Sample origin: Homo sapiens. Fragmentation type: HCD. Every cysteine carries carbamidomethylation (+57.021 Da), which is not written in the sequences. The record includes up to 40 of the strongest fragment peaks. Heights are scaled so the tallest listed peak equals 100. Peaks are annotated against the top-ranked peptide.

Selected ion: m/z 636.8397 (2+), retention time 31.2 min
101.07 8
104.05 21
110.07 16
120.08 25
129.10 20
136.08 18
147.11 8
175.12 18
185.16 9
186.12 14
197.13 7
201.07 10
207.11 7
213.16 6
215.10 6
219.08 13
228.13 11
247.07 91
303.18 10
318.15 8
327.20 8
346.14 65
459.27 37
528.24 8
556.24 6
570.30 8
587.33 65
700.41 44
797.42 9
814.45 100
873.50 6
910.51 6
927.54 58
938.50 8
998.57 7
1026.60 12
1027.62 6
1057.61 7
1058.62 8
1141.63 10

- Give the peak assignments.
  101.07  Imm-Q
104.05  Imm-M
175.12  y1
185.16  internal VL-CO
213.16  internal VL
215.10  internal DV
219.08  a2
228.13  internal LN
247.07  b2
303.18  y2
318.15  a3
327.20  internal VLN
346.14  b3
459.27  y4
556.24  b5-NH3
570.30  y5-NH3
587.33  y5
700.41  y6
797.42  y7-NH3
814.45  y7
910.51  y8-NH3
927.54  y8
1026.60  y9
1141.63  y10

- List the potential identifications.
  1. MDVLNIQGVQR	99%